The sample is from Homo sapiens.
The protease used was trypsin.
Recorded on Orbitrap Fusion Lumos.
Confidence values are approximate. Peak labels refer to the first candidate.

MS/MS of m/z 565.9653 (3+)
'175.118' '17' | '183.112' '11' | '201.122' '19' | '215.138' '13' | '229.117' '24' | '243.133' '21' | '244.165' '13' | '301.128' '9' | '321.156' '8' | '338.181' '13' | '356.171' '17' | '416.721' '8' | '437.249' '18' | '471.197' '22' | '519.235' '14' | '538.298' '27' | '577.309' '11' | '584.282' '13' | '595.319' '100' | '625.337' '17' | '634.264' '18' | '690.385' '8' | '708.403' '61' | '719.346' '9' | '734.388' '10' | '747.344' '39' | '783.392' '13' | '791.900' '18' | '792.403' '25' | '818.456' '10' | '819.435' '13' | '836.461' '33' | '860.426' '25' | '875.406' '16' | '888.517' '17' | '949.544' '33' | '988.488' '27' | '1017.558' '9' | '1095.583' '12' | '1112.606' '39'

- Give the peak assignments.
  y1 +R (175.118), y2 +Y (338.181), y3 +V (437.249), y4 +T (538.298), y5 +G (595.319), y6 +L (708.403), y7 +Q (836.461), y8 +I (949.544), y9 +Y (1112.606), y10++ +H (625.337), y12++ +AF (734.388), y13++ +D (791.900), b2 +ID (229.117), b5 +AFH (584.282), b6 +Y (747.344), b7 +I (860.426), b8 +Q (988.488), y2-NH3 (321.156), y5-H2O (577.309), y6-H2O (690.385), y7-H2O (818.456), y7-NH3 (819.435), y9-NH3 (1095.583), y13-NH3++ (783.392), a2 (201.122), a6 (719.346), HY internal (301.128), AFH internal (356.171), DAFH internal (471.197), AFHY internal (519.235), y13++ isotope (792.403)

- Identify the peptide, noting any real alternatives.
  {"IDAFHYIQLGTVYR": "confident"}

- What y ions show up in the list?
  y1, y2, y3, y4, y5, y6, y7, y8, y9, y10, y12 and y13.

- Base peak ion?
  Assignment for m/z 595.319: y5, i.e. the last 5 residues (GTVYR), charge 1+.

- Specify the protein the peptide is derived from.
  5'-nucleotidase domain-containing protein 3 (NT5DC3, Q86UY8), residues 162 to 175.

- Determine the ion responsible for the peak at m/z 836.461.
  The m/z 836.461 peak is y7, meaning the last 7 residues (QLGTVYR), charge 1+.